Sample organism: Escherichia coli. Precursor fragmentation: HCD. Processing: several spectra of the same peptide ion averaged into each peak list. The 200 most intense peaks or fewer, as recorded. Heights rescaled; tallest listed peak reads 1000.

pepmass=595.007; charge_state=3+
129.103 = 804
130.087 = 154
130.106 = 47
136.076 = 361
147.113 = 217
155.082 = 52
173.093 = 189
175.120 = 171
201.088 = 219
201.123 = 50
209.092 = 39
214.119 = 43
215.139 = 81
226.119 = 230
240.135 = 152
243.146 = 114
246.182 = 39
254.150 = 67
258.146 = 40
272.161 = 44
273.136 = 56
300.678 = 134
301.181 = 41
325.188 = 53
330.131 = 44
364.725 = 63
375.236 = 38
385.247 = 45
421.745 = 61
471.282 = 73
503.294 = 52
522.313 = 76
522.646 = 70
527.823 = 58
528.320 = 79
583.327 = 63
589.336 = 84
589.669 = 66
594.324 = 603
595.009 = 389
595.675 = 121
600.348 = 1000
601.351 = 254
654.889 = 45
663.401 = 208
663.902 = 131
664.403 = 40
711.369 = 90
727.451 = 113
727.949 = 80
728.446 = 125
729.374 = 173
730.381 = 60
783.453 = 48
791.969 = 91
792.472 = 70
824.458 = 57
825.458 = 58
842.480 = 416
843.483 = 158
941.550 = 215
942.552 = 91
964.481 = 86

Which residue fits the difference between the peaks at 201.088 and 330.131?
That is a gap of 129.043, so it matches glutamate (E) (residue mass 129.043).

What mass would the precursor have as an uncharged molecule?
M = (m/z − 1.00728) × 3 = 1781.999 Da.

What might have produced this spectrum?
AEEKGTLIVNKPQSLR
Match confidence: very high, 99%
Close rivals: -

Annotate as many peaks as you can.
[(173.093, "a2"), (175.120, "y1"), (201.088, "b2"), (201.123, "internal-SL"), (214.119, "internal-VN"), (215.139, "internal-TL"), (226.119, "internal-PQ"), (240.135, "internal-EK-H2O"), (243.146, "y4-H2O++"), (254.150, "internal-GTL-H2O"), (258.146, "internal-EK"), (272.161, "internal-GTL"), (300.678, "y5++"), (301.181, "y5++ isotope"), (330.131, "b3"), (364.725, "y6++"), (375.236, "y3"), (385.247, "internal-GTLI"), (503.294, "y4"), (527.823, "y9++"), (528.320, "y14+++"), (583.327, "y5-NH3"), (589.336, "p-NH3+++"), (589.669, "p-NH3+++ isotope"), (595.009, "p+++"), (600.348, "y5"), (601.351, "y5 isotope"), (654.889, "y12-NH3++"), (663.401, "y12++"), (663.902, "y12++ isotope"), (664.403, "y12++ 2nd isotope"), (711.369, "b7-H2O"), (727.451, "y13++"), (727.949, "y13++ isotope"), (728.446, "y6"), (729.374, "b7"), (730.381, "b7 isotope"), (783.453, "y14-NH3++"), (791.969, "y14++"), (792.472, "y14++ isotope"), (824.458, "b8-H2O"), (825.458, "b8-H2O isotope")]